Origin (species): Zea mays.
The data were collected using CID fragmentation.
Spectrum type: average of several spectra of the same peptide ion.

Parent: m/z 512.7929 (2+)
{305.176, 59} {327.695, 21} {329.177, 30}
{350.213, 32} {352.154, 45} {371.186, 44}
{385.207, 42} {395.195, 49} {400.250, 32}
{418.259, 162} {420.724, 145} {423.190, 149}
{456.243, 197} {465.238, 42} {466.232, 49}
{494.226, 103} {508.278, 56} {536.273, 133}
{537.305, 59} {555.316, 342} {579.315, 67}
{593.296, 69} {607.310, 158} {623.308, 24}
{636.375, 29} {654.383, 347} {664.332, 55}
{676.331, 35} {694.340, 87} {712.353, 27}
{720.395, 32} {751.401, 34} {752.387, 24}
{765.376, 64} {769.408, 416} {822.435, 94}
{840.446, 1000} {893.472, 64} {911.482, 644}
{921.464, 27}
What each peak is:
* 305.176 = y3
* 327.695 = y6²⁺
* 350.213 = internal-VHL
* 352.154 = internal-DVH
* 371.186 = b4
* 385.207 = y7²⁺
* 400.250 = y4-H2O
* 418.259 = y4
* 420.724 = y8²⁺
* 423.190 = internal-ADVH
* 456.243 = y9²⁺
* 465.238 = internal-DVHL
* 537.305 = y5-H2O
* 555.316 = y5
* 579.315 = a6
* 607.310 = b6
* 636.375 = y6-H2O
* 654.383 = y6
* 720.395 = b7
* 751.401 = y7-H2O
* 752.387 = y7-NH3
* 769.408 = y7
* 822.435 = y8-H2O
* 840.446 = y8
* 893.472 = y9-H2O
* 911.482 = y9
Ranking:
- LAADVHLGTK: secure, 99%
PTMs: none
Monoisotopic mass: 1023.5713 Da